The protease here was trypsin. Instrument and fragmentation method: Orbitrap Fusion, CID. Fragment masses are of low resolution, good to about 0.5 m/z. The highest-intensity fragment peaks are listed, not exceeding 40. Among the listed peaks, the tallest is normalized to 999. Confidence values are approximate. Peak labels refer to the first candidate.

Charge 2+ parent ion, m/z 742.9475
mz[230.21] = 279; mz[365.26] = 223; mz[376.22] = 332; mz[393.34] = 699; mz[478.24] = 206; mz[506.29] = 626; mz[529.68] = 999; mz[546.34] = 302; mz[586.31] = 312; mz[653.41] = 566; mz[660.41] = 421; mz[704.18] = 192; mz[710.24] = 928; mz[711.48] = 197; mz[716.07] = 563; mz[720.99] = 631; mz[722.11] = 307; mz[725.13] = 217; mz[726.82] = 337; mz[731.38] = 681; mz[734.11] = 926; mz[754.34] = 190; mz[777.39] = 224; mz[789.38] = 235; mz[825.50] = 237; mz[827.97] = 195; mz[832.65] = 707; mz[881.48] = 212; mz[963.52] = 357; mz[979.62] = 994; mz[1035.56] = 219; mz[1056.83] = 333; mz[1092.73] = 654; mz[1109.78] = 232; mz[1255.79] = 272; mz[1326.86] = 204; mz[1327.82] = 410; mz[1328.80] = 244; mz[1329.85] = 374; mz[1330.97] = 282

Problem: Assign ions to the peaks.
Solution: 376.22 (y1 +K[+229.1629]); 546.34 (y2 +K[+42.0106]); 660.41 (y3 +N); 731.38 (y4 +A); 832.65 (y5 +T); 979.62 (y6 +F); 1092.73 (y7 +I); 393.34 (b1 +[+229.1629]-Y); 506.29 (b2 +I); 653.41 (b3 +F); 754.34 (b4 +T); 825.50 (b5 +A); 1109.78 (b7 +NK[+42.0106]); 365.26 (a1); 478.24 (a2); 734.11 (precursor-H2O++)

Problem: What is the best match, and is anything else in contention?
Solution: [+229.1629]-YIFTANK[+42.0106]K[+229.1629] (99%)